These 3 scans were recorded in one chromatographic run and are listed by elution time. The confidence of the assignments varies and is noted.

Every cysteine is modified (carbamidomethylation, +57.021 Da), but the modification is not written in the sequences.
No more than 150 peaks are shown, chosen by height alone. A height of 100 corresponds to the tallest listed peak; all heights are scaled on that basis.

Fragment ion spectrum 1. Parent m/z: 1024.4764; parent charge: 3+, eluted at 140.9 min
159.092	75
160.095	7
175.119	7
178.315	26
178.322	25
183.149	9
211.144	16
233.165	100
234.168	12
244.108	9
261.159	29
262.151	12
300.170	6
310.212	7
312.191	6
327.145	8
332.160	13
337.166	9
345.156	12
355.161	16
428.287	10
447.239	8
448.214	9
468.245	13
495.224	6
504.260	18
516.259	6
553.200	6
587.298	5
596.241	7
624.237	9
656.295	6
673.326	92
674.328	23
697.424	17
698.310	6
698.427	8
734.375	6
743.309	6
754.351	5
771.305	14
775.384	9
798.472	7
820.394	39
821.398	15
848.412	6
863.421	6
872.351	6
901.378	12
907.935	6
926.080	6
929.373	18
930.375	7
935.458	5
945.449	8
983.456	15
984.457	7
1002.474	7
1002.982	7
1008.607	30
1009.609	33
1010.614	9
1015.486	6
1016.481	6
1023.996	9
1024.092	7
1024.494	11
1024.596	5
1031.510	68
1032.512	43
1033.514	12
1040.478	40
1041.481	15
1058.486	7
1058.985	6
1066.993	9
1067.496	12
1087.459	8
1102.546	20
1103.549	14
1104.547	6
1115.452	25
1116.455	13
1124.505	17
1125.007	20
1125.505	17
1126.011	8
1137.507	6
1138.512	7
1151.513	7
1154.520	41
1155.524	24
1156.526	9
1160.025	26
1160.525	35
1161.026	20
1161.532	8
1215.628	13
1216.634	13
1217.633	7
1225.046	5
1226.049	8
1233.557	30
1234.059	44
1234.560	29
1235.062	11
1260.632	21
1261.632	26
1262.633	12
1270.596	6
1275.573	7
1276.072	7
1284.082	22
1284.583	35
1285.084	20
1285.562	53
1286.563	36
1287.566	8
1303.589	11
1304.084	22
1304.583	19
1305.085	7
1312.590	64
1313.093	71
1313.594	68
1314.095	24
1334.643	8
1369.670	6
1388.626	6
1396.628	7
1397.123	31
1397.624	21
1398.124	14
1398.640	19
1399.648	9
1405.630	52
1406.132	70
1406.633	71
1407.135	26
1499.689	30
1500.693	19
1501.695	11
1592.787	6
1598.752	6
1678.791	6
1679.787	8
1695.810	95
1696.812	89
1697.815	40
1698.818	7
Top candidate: FIWGTFADENGHPVTIMNGYFPQGESR at M+1 (confidence 99%)
Fragment matches:
immonium W	159.09
immonium W 13C	160.10
y1	175.12
a2	233.17
a2 13C	234.17
internal WG	244.11
b2	261.16
y2	262.15
internal IW	300.17
internal WGT-H2O	327.15
y6^2	337.17
internal WGT	345.16
b3	447.24
y4	448.21
b4	504.26
b5-H2O	587.30
y6-NH3	656.30
y6	673.33
y6 13C	674.33
y7	820.39
y7 13C	821.40
y15^2	848.41
y16-H2O^2	907.94
y17^2	945.45
y8	983.46
y8 13C	984.46
y18^2	1002.47
y18^2 13C	1002.98
y9	1040.48
y9 13C	1041.48
y19-NH3^2	1058.49
y19-NH3^2 13C	1058.99
y19^2	1066.99
y19^2 13C	1067.50
y20^2	1124.51
y20^2 13C	1125.01
y20^2 13C2	1125.51
y20^2 13C3	1126.01
y21-NH3^2	1151.51
y10	1154.52
y10 13C	1155.52
y10 13C2	1156.53
y21^2	1160.03
y21^2 13C	1160.53
y21^2 13C2	1161.03
y21^2 13C3	1161.53
y22-NH3^2	1225.05
y22^2	1233.56
y22^2 13C	1234.06
y22^2 13C2	1234.56
y22^2 13C3	1235.06
y23-NH3^2	1275.57
y23-NH3^2 13C	1276.07
y23^2	1284.08
y23^2 13C	1284.58
y23^2 13C2	1285.08
y11	1285.56
y11 13C	1286.56
y11 13C2	1287.57
b23-NH3^2	1303.59
y24-NH3^2	1304.08
y24-NH3^2 13C	1304.58
y24-NH3^2 13C2	1305.09
y24^2	1312.59
y24^2 13C	1313.09
y24^2 13C2	1313.59
y24^2 13C3	1314.10
b25-NH3^2	1396.63
y25-NH3^2	1397.12
y25-NH3^2 13C	1397.62
y25-NH3^2 13C2	1398.12
y25^2	1405.63
y25^2 13C	1406.13
y25^2 13C2	1406.63
y25^2 13C3	1407.14
y13	1499.69
y13 13C	1500.69
y13 13C2	1501.70
y14	1598.75
y15-NH3	1678.79
y15-NH3 13C	1679.79
y15	1695.81
y15 13C	1696.81
y15 13C2	1697.82
y15 13C3	1698.82

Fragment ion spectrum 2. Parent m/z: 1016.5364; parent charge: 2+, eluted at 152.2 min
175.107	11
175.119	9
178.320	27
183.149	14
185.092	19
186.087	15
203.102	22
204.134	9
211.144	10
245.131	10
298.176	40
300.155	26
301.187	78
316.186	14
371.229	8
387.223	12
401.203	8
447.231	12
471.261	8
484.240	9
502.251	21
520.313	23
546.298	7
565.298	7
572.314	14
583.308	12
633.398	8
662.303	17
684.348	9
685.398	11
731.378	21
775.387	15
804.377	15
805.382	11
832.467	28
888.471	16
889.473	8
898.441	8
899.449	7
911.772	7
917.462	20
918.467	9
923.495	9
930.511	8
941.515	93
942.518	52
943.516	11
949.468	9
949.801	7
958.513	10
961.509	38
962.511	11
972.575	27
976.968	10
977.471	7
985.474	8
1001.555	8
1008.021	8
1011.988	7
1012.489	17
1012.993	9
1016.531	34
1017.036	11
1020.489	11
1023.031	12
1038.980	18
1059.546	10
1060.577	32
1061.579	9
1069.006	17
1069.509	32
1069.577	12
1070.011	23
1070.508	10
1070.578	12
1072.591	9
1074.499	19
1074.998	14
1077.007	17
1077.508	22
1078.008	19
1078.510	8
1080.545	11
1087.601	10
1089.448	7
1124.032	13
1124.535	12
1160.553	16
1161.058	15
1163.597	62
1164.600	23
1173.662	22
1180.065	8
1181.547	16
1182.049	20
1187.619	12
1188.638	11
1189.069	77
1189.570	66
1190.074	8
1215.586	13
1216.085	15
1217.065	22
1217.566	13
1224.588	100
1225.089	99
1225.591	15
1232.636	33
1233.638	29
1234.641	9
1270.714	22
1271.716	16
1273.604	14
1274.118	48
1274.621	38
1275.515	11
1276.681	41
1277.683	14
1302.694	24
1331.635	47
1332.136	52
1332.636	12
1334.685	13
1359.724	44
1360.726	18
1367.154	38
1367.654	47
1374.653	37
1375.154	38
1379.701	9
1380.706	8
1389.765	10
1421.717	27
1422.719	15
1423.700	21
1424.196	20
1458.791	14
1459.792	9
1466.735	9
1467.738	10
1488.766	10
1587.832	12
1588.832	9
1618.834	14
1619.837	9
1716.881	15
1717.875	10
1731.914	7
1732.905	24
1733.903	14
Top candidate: ANIPTISFDAIIIGGGGAGMR at M+1 (confidence 70%); else AN[Deamidated]IPTISFDAIIIGGGGAGMR (confidence 20%)
Fragment matches (first sequence):
y1	175.12
b2	186.09
y8	662.30
y9	775.39
y10	888.47
y10 13C	889.47
y19^2	923.50
y11	1001.56
y12	1072.59
y13	1187.62
y14	1334.69
y15	1421.72
y15 13C	1422.72
y17-NH3	1618.83
y17-NH3 13C	1619.84
y18	1732.91
y18 13C	1733.90

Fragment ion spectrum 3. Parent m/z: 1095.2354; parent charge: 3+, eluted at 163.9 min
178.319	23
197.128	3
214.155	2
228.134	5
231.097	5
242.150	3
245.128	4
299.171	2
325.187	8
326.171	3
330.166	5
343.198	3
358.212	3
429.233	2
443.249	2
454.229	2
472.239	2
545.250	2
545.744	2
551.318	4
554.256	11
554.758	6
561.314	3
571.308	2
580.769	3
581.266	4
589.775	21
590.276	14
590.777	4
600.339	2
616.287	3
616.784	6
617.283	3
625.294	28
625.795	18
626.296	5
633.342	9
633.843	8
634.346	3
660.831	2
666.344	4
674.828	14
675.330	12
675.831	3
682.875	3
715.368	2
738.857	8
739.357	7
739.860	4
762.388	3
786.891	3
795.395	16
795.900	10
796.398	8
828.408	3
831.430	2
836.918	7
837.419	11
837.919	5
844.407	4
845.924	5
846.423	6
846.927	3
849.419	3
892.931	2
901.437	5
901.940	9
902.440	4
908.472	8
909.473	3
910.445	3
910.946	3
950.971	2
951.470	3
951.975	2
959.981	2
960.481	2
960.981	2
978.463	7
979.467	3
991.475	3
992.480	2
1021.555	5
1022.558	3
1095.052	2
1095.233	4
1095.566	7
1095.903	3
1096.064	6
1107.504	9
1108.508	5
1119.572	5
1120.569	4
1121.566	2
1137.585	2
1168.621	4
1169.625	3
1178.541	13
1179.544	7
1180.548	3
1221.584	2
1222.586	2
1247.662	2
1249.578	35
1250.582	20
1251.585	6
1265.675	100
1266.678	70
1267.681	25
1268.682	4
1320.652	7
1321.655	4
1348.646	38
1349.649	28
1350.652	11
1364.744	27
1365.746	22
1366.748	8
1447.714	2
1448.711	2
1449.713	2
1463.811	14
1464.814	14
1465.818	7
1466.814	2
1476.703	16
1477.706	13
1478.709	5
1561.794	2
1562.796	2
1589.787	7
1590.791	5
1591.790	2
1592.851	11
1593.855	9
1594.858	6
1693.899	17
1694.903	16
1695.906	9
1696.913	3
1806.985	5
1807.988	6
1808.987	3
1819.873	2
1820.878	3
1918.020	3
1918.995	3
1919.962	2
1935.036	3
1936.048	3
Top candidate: RVTGFSNSEEAAVQLTEVVPFLIEDEFKK at M+1 (confidence 99%)
Fragment matches:
internal VP	197.13
internal QL-CO	214.16
internal VQ	228.13
internal TE	231.10
internal QL	242.15
internal PF	245.13
internal AVQ	299.17
internal QLT-H2O	325.19
internal TEV	330.17
internal QLT	343.20
internal PFL	358.21
internal TEVV	429.23
internal LTEV	443.25
internal QLTE	472.24
b10-H2O^2	545.25
b10-NH3^2	545.74
y4	551.32
b10^2	554.26
b10^2 13C	554.76
b5	561.31
b11-H2O^2	580.77
b11-NH3^2	581.27
b11^2	589.78
b11^2 13C	590.28
b11^2 13C2	590.78
internal PFLIE	600.34
b12-H2O^2	616.29
b12-NH3^2	616.78
b12-NH3^2 13C	617.28
b12^2	625.29
b12^2 13C	625.80
b12^2 13C2	626.30
y10^2	633.34
y10^2 13C	633.84
y10^2 13C2	634.35
y5	666.34
b13^2	674.83
b13^2 13C	675.33
b13^2 13C2	675.83
y11^2	682.88
internal PFLIED	715.37
b14^2	738.86
b14^2 13C	739.36
b14^2 13C2	739.86
b7	762.39
b15-NH3^2	786.89
y6	795.40
y6 13C	796.40
b16-H2O^2	836.92
b16-H2O^2 13C	837.42
b16-H2O^2 13C2	837.92
b16^2	845.92
b16^2 13C	846.42
b16^2 13C2	846.93
b8	849.42
b17-H2O^2	901.44
b17-H2O^2 13C	901.94
b17-H2O^2 13C2	902.44
y7	908.47
y7 13C	909.47
b17^2	910.45
b17^2 13C	910.95
b18-H2O^2	950.97
b18-H2O^2 13C	951.47
b18-H2O^2 13C2	951.98
b18^2	959.98
b18^2 13C	960.48
b18^2 13C2	960.98
b9	978.46
b9 13C	979.47
y8	1021.56
y8 13C	1022.56
b10	1107.50
b10 13C	1108.51
y9	1168.62
y9 13C	1169.63
b11	1178.54
b11 13C	1179.54
b11 13C2	1180.55
a12	1221.58
a12 13C	1222.59
y10-H2O	1247.66
b12	1249.58
b12 13C	1250.58
b12 13C2	1251.59
y10	1265.68
y10 13C	1266.68
y10 13C2	1267.68
y10 13C3	1268.68
a13	1320.65
a13 13C	1321.66
b13	1348.65
b13 13C	1349.65
b13 13C2	1350.65
y11	1364.74
y11 13C	1365.75
y11 13C2	1366.75
a14	1448.71
a14 13C	1449.71
y12	1463.81
y12 13C	1464.81
y12 13C2	1465.82
y12 13C3	1466.81
b14	1476.70
b14 13C	1477.71
b14 13C2	1478.71
a15	1561.79
a15 13C	1562.80
b15	1589.79
b15 13C	1590.79
b15 13C2	1591.79
y13	1592.85
y13 13C	1593.86
y13 13C2	1594.86
y14	1693.90
y14 13C	1694.90
y14 13C2	1695.91
y14 13C3	1696.91
y15	1806.99
y15 13C	1807.99
y15 13C2	1808.99
b17	1819.87
b17 13C	1820.88
y16-NH3	1918.02
y16	1935.04
y16 13C	1936.05

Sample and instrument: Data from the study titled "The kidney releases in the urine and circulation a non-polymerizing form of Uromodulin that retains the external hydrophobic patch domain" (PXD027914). Experimental condition: organism: Homo sapiens; method: Orbitrap Fusion Lumos, trypsin digest, EThcD. Protease used: trypsin. Fragmentation mode: HCD.